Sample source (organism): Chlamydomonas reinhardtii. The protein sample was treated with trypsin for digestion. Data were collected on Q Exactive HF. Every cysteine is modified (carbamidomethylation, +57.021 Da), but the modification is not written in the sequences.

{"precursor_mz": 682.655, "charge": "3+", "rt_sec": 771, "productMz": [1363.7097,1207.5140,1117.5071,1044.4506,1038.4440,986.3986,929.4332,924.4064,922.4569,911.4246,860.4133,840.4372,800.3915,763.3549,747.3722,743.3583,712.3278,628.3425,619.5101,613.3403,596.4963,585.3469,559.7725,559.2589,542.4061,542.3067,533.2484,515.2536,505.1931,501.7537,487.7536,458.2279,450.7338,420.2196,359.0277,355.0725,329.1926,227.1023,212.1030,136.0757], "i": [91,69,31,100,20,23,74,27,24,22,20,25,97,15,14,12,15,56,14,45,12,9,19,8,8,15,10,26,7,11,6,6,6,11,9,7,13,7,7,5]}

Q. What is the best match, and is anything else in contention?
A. RKQEAPEYDEGDLGEGPR, confident, 99%

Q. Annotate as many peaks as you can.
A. 136.08 is Y immonium, 227.10 is PE internal, 329.19 is y3, 420.22 is b7++, 458.23 is y4, 501.75 is b8++, 505.19 is PEYD internal, 515.25 is y5, 542.31 is b4, 559.26 is b9++, 585.35 is a5, 613.34 is b5, 628.34 is y6, 743.36 is y7, 800.39 is y8, 911.42 is y9-H2O, 929.43 is y9, 1044.45 is y10, 1117.51 is b9, 1207.51 is y11

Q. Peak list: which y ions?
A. y3, y4, y5, y6, y7, y8, y9, y10 and y11.

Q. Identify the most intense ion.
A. m/z 1044.4506 is assigned as y10, that is, the last 10 residues (DEGDLGEGPR), charge 1+.

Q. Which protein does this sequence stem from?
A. Lupus La protein (CHLRE_17g724200v5, A0A2K3CQH8), residues 258 to 275.

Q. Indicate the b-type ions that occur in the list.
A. b4, b5, b7, b8 and b9.